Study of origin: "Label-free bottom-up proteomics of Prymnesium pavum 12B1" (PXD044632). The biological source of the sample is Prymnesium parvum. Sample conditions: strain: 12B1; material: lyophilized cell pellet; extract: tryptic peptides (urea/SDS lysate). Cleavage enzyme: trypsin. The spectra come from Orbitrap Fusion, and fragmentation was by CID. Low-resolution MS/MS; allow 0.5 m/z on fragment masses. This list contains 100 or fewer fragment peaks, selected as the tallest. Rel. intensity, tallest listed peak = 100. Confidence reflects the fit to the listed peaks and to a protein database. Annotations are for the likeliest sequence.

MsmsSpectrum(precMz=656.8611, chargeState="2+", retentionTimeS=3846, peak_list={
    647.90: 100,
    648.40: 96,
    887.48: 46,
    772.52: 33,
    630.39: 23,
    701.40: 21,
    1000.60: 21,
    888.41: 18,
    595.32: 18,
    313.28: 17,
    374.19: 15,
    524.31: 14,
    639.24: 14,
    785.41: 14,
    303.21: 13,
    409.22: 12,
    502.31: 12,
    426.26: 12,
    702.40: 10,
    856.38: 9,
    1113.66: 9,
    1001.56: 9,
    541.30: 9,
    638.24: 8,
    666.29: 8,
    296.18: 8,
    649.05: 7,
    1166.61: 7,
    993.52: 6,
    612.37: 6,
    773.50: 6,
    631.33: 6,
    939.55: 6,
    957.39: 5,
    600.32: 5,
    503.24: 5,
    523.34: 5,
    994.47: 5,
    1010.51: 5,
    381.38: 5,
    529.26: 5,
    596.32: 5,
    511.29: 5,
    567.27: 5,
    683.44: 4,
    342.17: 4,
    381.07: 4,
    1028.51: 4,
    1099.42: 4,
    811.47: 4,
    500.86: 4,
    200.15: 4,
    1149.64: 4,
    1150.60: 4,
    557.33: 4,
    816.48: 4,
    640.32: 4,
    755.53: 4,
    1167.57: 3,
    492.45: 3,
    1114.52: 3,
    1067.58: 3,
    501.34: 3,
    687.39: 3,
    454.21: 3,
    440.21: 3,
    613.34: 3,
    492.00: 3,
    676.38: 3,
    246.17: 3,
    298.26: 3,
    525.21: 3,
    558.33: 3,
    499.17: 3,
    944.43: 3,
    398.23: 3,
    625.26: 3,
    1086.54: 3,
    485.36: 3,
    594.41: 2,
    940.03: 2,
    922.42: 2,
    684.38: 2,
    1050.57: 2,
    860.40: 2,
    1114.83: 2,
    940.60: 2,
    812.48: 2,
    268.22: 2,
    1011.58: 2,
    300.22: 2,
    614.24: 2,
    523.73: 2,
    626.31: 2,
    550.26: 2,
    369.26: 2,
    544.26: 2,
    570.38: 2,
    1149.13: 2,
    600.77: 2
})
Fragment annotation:
prec-H2O 2+ 647.90
y9 887.48
y8 772.52
y6 630.39
y7 701.40
y10 1000.60
y9 M+1 888.41
b6-NH3 595.32
b3 313.28
y4 374.19
b5-NH3 524.31
y3 303.21
b4-NH3 409.22
y5 502.31
b4 426.26
y7 M+1 702.40
y11 1113.66
y10 M+1 1001.56
b5 541.30
b7-NH3 666.29
b3-NH3 296.18
b12 1166.61
b10-NH3 993.52
b6 612.37
y8 M+1 773.50
y6 M+1 631.33
b9 939.55
y5 M+1 503.24
b5-H2O 523.34
b10-NH3 M+1 994.47
b10 1010.51
b6-NH3 M+1 596.32
b7 683.44
b8 811.47
b2 200.15
b12-NH3 1149.64
y11 M+1 1114.52
b11 1067.58
y2 246.17
b5-NH3 M+1 525.21
b6-H2O 594.41
b11-NH3 1050.57
b8 M+1 812.48
b10 M+1 1011.58
Top hit: QALLDAAQQAGVK 99%
Formula: C56H97N17O19 | Mass error: -5.3 ppm | Protein match: Uncharacterized protein (AB1Y20_009909, A0AB34K5R6) | Species: Prymnesium parvum | Order taken from the database: Q1-A2